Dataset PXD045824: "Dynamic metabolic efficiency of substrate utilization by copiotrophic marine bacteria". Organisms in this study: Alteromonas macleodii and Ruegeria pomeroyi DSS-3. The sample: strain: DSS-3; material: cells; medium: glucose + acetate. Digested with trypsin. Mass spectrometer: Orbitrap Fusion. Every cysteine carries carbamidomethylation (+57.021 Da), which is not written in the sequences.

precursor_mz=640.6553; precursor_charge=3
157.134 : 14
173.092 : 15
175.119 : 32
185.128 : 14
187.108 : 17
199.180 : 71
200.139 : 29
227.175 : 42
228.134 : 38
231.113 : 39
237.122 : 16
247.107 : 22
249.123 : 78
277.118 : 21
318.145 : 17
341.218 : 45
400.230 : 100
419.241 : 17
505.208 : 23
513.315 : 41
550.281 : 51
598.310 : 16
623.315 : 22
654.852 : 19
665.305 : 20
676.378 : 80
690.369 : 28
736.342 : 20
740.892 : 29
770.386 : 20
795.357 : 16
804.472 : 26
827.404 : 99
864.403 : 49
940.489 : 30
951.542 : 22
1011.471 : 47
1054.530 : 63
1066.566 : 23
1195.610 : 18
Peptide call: EFYTALEDFKYLPAGR 99%
Elemental formula: C91H130N20O26
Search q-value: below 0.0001
From protein: Vitamin B12-dependent ribonucleotide reductase (SPO3194, Q5LNK9)
Position in protein: 55-70
Order not shown by the fragments: E1-F2, P13-G15
What each peak is: 157.134 is int(AL-CO), 173.092 is int(TA), 175.119 is y1, 185.128 is int(AL), 249.123 is a2, 277.118 is b2, 400.230 is y4, 513.315 is y5, 598.310 is y10++, 654.852 is y11++, 676.378 is y6, 690.369 is y12++, 740.892 is y13++, 804.472 is y7, 951.542 is y8, 1066.566 is y9, 1195.610 is y10
Apparently also in the isolation window: ILNLGFTEAFR, 2+, precursor 640.85. Ions: 227.175 is b2, 341.218 is b3, 623.315 is y5, 770.386 is y6, 827.404 is y7, 940.489 is y8, 1054.530 is y9